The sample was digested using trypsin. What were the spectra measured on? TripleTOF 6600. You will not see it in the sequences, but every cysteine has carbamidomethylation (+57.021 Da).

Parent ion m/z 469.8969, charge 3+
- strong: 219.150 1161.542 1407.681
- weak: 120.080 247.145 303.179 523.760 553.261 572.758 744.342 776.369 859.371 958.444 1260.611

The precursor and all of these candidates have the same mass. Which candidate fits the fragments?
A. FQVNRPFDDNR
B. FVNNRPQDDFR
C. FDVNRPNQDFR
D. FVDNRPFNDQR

Pick D, FVDNRPFNDQR.

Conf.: 0.99
What each peak is:
y(2)	303.179
y(6)	776.369
y(8)^2	523.760
y(9)	1161.542
y(10)	1260.611
b(2)	247.145
b(9)^2	553.261
y(9)-NH3^2	572.758
a(2)	219.150
prec	1407.681
imm F	120.080